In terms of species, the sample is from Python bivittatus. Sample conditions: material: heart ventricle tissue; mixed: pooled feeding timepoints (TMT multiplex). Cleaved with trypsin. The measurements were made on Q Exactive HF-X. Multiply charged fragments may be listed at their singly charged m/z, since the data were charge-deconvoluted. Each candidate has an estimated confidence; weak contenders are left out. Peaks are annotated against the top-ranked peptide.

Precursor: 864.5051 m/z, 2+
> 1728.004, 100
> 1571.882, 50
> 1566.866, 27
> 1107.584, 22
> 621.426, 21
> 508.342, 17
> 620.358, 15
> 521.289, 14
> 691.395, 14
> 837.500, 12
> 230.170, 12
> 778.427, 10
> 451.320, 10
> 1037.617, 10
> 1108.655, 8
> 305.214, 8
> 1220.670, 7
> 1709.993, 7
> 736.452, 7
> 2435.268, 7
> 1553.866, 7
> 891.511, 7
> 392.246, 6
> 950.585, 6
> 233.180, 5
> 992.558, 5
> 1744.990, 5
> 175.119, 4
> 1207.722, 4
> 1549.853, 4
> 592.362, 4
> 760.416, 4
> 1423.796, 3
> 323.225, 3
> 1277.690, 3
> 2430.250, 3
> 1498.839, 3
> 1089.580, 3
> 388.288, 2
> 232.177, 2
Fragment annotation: 451.320 y1 +K[+304.2071]; 508.342 y2 +G; 621.426 y3 +L; 736.452 y4 +D; 837.500 y5 +T; 950.585 y6 +L; 1037.617 y7 +S; 1108.655 y8 +A; 1207.722 y9 +V; 392.246 b1 +[+304.2071]-S; 521.289 b2 +Q[+0.9840]; 620.358 b3 +V; 691.395 b4 +A; 778.427 b5 +S; 891.511 b6 +L; 992.558 b7 +T; 1107.584 b8 +D; 1220.670 b9 +L; 1277.690 b10 +G; 760.416 b5-H2O; 1089.580 b8-H2O; 592.362 a3; 1728.004 parent; 305.214 tag ion
Ranking:
* [+304.2071]-SQ[+0.9840]VASLTDLGK[+304.2071] (99%)
Molecular formula: C63[13C]14H132N14[15N]4O25
From protein: ATP synthase subunit gamma (ATP5F1C, A0A9F2R707)
Species: Python bivittatus
Neutral mass: 1726.996 Da
Order not fixed by the main ion series: none